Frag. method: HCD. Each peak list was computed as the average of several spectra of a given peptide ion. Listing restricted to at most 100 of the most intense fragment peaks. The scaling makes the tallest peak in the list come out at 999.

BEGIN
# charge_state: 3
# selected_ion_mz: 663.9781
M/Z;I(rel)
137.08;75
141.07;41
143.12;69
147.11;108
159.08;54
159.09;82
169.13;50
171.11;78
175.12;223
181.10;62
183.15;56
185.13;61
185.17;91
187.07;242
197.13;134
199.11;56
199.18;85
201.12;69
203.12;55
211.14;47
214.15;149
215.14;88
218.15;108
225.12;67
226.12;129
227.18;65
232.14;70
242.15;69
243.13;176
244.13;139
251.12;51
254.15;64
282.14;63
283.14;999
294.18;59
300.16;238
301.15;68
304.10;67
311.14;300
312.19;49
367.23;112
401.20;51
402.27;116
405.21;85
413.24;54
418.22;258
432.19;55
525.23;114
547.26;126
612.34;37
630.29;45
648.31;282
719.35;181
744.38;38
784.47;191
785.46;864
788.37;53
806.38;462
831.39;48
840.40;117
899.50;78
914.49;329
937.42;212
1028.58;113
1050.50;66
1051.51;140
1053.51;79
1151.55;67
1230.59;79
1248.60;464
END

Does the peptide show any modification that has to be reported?
No, nothing to report.

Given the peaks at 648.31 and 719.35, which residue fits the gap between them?
With a residue mass of 71.04, alanine (A) matches the gap of 71.04.

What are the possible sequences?
YFMGDKPTLMSATEWGR
Reliability: 99%

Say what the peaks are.
a2 (283.14), y11 (1248.60), y7 (806.38), b2 (311.14), y5 (648.31), y3 (418.22), y1 (175.12), y8 (937.42), y6 (719.35), int DK (244.13), int TL-H2O (197.13), y4 (547.26), y15²⁺ (840.40), int TL (215.14), imm(W) (159.09), y11-H2O (1230.59), b9 (1053.51), int PT-CO (171.11), y2 (232.14), int GDK (301.15), int MGD (304.10), y10 (1151.55), y9 (1050.50), int PT-H2O (181.10), int PTL-H2O (294.18), int PT (199.11), int MGDK (432.19), int SA (159.08), y7-H2O (788.37), y3-NH3 (401.20), int PTL (312.19), y15-H2O²⁺ (831.39), y5-H2O (630.29), int SA-H2O (141.07)